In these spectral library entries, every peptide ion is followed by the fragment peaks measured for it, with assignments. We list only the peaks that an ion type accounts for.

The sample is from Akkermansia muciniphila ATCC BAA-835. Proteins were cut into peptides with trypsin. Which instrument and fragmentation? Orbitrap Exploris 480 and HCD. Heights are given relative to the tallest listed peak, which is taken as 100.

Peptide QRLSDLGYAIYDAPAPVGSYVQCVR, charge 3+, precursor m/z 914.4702
136.076=44(Imm-Y) 141.102=11(int. AP-CO) 169.097=15(int. AP)
169.133=21(int. PV-CO) 175.119=13(y1) 197.128=11(int. PV)
279.096=9(int. YD) 350.133=7(int. YDA) 463.216=7(int. AIYD)
467.241=18(b8²⁺) 502.761=26(b9²⁺) 505.253=8(y4)
554.284=78(y10²⁺) 559.303=11(b10²⁺) 589.800=9(y11²⁺)
600.310=12(b5) 604.319=8(y5) 638.329=20(y12²⁺)
698.347=13(b12²⁺) 713.386=7(b6) 767.383=11(y6)
770.416=19(b7) 854.421=9(y7) 893.435=7(y8-H2O)
908.449=7(prec-H2O³⁺) 911.441=57(y8) 933.479=25(b8)
987.489=7(b9-NH3) 1004.516=66(b9) 1107.561=96(y10)
1117.598=38(b10) 1178.592=15(y11) 1275.652=100(y12)
1346.690=11(y13) 1395.687=27(b12) 1461.705=10(y14)
1466.726=32(b13)
ID confidence: 90%

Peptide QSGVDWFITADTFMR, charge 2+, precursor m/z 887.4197
101.071=10(a1) 120.081=34(Imm-F) 159.091=25(Imm-W)
175.119=21(y1) 188.103=8(a2) 198.087=12(b2-H2O)
216.098=27(b2) 272.125=12(int. GVD) 273.120=18(b3)
274.119=8(int. DW-CO) 302.113=11(int. DW) 306.160=7(y2)
344.195=9(a4) 354.177=13(b4-H2O) 355.160=23(b4-NH3)
359.157=7(int. SGVD) 372.186=10(b4) 469.203=32(b5-H2O)
470.189=48(b5-NH3) 487.212=10(b5) 554.276=39(y4)
656.265=27(b6-NH3) 669.296=16(y5) 740.337=29(y6)
803.340=11(b7-NH3) 841.386=100(y7) 878.415=43(prec-H2O²⁺)
878.913=51(prec-NH3²⁺) 954.472=98(y8) 1101.541=99(y9)
1287.625=52(y10) 1402.652=49(y11) 1558.736=7(y13)
1559.730=11(y13+i)
ID confidence: 99%

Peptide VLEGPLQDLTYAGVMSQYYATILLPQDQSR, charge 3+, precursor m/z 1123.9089
104.053=3(Imm-M) 136.076=8(Imm-Y) 175.119=4(y1)
213.160=3(b2) 216.098=4(int. SQ) 318.146=3(int. VMS)
329.129=2(int. MSQ-H2O) 347.137=5(int. MSQ) 379.160=2(int. SQY)
390.208=6(y3) 713.328=4(y6-NH3) 730.347=100(y6)
843.433=39(y7) 852.450=5(b8) 956.516=44(y8)
965.539=7(b9) 1048.562=3(b10-H2O) 1066.570=7(b10)
1069.598=10(y9) 1170.641=10(y10) 1211.639=3(b11-H2O)
1212.636=3(b11-NH3) 1229.642=6(b11) 1241.689=9(y11)
1300.666=7(b12) 1357.719=7(b13) 1404.739=7(y12)
1456.778=8(b14) 1569.806=3(b15-H2O)
ID confidence: 99%

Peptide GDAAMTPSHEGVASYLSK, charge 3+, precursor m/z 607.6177
104.053=11(Imm-M) 110.071=30(Imm-H) 129.102=32(y1-H2O)
136.076=12(Imm-Y) 147.113=13(y1) 159.076=12(int. AS)
173.056=23(b2) 173.128=40(int. LS-CO) 201.124=32(int. LS)
234.145=27(y2) 244.093=63(b3) 287.135=11(a4)
297.121=11(b4-H2O) 315.130=21(b4) 347.228=10(y3)
545.781=26(y10²⁺) 589.296=17(y11²⁺) 637.823=100(y12²⁺)
668.364=14(y6) 679.344=15(y13-H2O²⁺) 688.348=54(y13²⁺)
744.861=19(y14-H2O²⁺) 753.868=23(y14²⁺) 754.369=24(y14²⁺+i)
789.383=22(y15²⁺) 789.887=24(y15²⁺+i) 824.450=24(y8)
824.901=11(y16²⁺) 953.492=21(y9) 1274.632=19(y12)
ID confidence: 90%